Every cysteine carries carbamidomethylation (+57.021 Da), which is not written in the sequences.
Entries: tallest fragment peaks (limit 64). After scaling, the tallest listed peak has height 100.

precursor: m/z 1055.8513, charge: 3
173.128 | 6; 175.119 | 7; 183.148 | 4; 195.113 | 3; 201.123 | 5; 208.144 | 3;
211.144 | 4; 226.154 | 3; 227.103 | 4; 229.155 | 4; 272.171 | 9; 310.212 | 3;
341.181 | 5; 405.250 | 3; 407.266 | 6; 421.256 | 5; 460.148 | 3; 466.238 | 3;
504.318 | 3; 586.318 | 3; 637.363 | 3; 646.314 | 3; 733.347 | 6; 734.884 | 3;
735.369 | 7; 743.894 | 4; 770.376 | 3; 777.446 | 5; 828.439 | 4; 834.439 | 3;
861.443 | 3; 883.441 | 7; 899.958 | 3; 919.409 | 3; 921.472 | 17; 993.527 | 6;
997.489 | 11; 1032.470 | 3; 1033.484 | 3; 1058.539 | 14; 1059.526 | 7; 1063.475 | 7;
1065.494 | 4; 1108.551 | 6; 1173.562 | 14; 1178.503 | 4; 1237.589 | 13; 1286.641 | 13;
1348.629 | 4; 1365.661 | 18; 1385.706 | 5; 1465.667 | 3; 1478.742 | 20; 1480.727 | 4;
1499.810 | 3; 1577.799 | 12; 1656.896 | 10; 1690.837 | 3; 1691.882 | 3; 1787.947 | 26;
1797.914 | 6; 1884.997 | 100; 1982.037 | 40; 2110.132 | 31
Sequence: SLGGDPDKINPICPSDLVIDHSVQADFVR picked at isotope +1
Reliability: leaning, 75%
Also possible: SLGGDPDKIN[Deamidated]PICPSDLVIDHSVQADFVR [doubtful, 10%]
The extra dalton could be deamidation or an isotope peak.
Source protein: Aconitase/3-isopropylmalate dehydratase large subunit alpha/beta/alpha domain-containing protein (g.43138, A0A1B6F9A5)
Protein positions: 109-137
Interpreted peaks for the first candidate:
173.128	a2
175.119	y1
201.123	b2
341.181	int PDK
421.256	y3
460.148	int CPSD
735.369	y6
770.376	b8
834.439	y7
883.441	b9
921.472	y8
997.489	b10
1058.539	y9
1173.562	y10
1286.641	y11
1385.706	y12
1797.914	y16

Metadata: The protease used was trypsin. The spectra were recorded on Orbitrap Fusion Lumos.